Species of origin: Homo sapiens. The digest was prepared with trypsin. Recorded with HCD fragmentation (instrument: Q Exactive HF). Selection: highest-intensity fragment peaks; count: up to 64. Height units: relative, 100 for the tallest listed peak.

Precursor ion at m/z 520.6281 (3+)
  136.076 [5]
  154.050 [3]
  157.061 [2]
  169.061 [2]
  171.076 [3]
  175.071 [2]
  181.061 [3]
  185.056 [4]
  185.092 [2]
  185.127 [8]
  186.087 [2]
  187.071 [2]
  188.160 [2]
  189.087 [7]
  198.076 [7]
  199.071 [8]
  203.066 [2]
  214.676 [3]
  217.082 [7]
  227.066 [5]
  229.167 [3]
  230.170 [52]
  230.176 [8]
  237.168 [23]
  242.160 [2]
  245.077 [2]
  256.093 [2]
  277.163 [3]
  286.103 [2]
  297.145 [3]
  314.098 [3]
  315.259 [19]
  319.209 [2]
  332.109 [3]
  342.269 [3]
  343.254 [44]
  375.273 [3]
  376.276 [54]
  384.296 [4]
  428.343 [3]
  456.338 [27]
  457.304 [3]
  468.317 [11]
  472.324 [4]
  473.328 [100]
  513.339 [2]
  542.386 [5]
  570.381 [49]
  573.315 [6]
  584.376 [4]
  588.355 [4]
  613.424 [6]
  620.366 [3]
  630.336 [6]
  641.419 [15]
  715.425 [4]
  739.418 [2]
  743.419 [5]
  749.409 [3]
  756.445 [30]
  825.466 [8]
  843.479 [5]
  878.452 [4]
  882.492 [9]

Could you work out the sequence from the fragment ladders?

The precursor ion (m/z 520.6281, charge 3+) has a neutral mass of 1558.862 Da.

y ions: C-terminus first, starting mass water plus a proton (19.018):
y1 376.276: +357.258 = K(+229.16)
y2 473.328: +97.052 = P
y3 588.355: +115.027 = D
Interval from the last y ion to the full peptide (MH+): 971.51 = residues left unassigned

Beginning at a proton (1.007), read the b ions from the N-terminus:
b1 343.254: +342.247 = L/I with the terminal +229.16
b2 456.338: +113.084 = L/I
b3 570.381: +114.043 = N
b4 641.419: +71.038 = A
b5 756.445: +115.026 = D
b6 843.479: +87.034 = S

From b 843.479, y 588.355 and the neutral mass: 129.04 = E

Peptide: [+229.1629]-IINADSEDPK[+229.1629] | calculated mass: 1558.861 Da. Caveat: nothing in these steps tells L from I.

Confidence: very high, 99%
Peak assignments:
175.07  int DS-28
185.06  int DS-18
186.09  int NA
187.07  int AD
189.09  int SE-28
199.07  int SE-18
203.07  int DS
217.08  int SE
227.07  int ED-18
230.17  tag ion
237.17  y(2)(2+)
245.08  int ED
314.10  int DSE-18
315.26  a(1)
332.11  int DSE
343.25  b(1)
376.28  y(1)
428.34  a(2)
456.34  b(2)
473.33  y(2)
542.39  a(3)
570.38  b(3)
588.36  y(3)
613.42  a(4)
641.42  b(4)
739.42  b(5)-17
756.45  b(5)
825.47  b(6)-18
843.48  b(6)